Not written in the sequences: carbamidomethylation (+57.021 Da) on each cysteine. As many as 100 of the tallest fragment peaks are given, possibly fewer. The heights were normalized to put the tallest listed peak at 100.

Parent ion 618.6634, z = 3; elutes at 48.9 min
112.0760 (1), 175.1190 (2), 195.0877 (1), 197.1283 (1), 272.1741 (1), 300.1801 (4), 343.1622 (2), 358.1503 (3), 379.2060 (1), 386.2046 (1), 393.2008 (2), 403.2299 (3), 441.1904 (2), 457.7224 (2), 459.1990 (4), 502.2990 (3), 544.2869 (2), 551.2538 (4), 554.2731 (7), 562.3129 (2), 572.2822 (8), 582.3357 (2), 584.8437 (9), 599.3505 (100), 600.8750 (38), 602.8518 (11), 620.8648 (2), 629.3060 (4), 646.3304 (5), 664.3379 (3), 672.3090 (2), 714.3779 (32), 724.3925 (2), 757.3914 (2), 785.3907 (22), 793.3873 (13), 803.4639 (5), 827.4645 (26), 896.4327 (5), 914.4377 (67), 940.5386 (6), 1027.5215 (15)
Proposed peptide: GHYTIGK(fo)EIIDPVLDR
ID confidence: fairly confident
Mods: formylation on K7 | Theoretical neutral mass: 1852.9683 Da | Precursor error: +0.0 ppm | Intensity explained: 76% | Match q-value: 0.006 | From protein: Tubulin alpha-4A chain (TUBA4A, P81948) | Species: Bos taurus | Order not shown by the fragments: G1-H2, L14-D15
What each peak is:
175.1190  y(1)
195.0877  b(2)
197.1283  int(PV)
300.1801  y(5)++
343.1622  int(GK(fo)E)
358.1503  b(3)
386.2046  y(3)-NH3
393.2008  b(7)++
403.2299  y(3)
441.1904  b(4)-H2O
457.7224  b(8)++
459.1990  b(4)
502.2990  y(4)
544.2869  a(5)
554.2731  b(5)-H2O
572.2822  b(5)
599.3505  y(5)
629.3060  b(6)
714.3779  y(6)
785.3907  b(7)
827.4645  y(7)
896.4327  b(8)-H2O
914.4377  b(8)
940.5386  y(8)
1027.5215  b(9)

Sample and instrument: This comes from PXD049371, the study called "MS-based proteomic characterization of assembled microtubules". Taxon: Bos taurus. Microtubules pelleted, depolymerized, seeds removed; supernatant or tubulin stacked in NuPAGE gel, in-gel trypsin digestion; nanoLC C18 60 min gradient, Q Exactive HF MS/MS. Recorded for this sample: material: assembled microtubules from brain tubulin; treatment: assembly with GDP-tubulin. The peptides come from proteins digested with trypsin. Mass spectrometer used: Q Exactive HF.